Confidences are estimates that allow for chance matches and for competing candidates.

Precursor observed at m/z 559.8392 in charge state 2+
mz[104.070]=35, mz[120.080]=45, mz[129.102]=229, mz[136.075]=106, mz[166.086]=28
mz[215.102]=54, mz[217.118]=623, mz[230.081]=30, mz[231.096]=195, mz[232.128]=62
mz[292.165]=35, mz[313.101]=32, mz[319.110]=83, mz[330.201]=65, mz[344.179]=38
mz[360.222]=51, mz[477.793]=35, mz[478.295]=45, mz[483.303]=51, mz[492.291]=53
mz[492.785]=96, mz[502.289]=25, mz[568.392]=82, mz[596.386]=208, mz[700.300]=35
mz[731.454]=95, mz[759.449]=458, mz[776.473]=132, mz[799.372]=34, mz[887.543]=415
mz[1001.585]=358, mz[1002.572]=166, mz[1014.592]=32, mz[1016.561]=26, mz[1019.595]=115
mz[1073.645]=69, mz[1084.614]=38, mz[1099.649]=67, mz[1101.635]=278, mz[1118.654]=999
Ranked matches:
* RLVNIYKNV (0.99)
Calculated mass: 1117.6608 Da
Matched intensity: 37%
Bond coverage: 5 of 8
Protein: 5'-3' exoribonuclease 2 (XRN2, Q9H0D6)
Residues: 362-370
Neutral mass: 1117.664 Da
Residues whose order the peaks leave open: R1-N4
Annotated peaks: 136.075 = immonium Y, 215.102 = y2-NH3, 232.128 = y2, 360.222 = y3, 483.303 = b4, 492.291 = b8-H2O²⁺, 492.785 = b8-NH3²⁺, 568.392 = a5, 596.386 = b5, 731.454 = a6, 759.449 = b6, 887.543 = b7, 1001.585 = b8

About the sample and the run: Sample details: organism: Homo sapiens infected with Mycobacterium bovis BCG; strain: THP-1; material: macrophage-like cells (PMA-differentiated); treatment: infection with BCG-GFP; extract: HLA class I-bound peptides (W6/32 immunoprecipitation); fraction: pooled odd HPLC fractions. No enzymatic digestion preceded the measurement of these peptides. Acquired on Orbitrap Fusion Lumos.